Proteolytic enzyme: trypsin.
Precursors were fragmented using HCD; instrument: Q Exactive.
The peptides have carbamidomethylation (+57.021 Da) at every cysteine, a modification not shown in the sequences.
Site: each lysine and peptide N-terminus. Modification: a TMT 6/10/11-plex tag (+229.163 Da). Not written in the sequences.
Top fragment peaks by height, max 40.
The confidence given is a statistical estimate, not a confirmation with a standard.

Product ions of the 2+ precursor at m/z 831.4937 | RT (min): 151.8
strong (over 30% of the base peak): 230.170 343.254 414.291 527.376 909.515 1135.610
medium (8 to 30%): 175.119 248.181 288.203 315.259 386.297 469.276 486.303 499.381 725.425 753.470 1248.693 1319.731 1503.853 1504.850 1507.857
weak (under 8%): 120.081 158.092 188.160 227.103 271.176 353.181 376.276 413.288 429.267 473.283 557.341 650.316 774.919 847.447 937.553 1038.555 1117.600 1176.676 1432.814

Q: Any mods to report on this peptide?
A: No, nothing to report.

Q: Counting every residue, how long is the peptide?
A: A total of 14 residues.

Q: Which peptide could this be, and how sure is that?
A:
1) LALPEPSPAAPTLR, probability 99%

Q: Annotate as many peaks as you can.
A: 158.092: y1-NH3 | 175.119: y1 | 227.103: int PE | 230.170: intact tag | 271.176: y2-NH3 | 288.203: y2 | 315.259: a1 | 343.254: b1 | 353.181: int PSPA | 386.297: a2 | 414.291: b2 | 469.276: y4-NH3 | 486.303: y4 | 499.381: a3 | 527.376: b3 | 557.341: y5 | 725.425: y7 | 753.470: b5 | 909.515: y9 | 937.553: b7 | 1038.555: y10 | 1117.600: y11-H2O | 1135.610: y11 | 1176.676: b10 | 1248.693: y12 | 1319.731: y13

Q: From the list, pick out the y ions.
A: y1, y2, y4, y5, y7, y9, y10, y11, y12 and y13.

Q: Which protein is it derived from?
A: Plectin (PLEC, Q15149), residues 1188 to 1201.

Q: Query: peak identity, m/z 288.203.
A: Ion: y2. m/z: 288.203. Corresponds to the last 2 residues (LR), charge 1+.

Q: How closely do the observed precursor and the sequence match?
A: The mass error is +0.8 ppm, as the calculated m/z is 831.4930.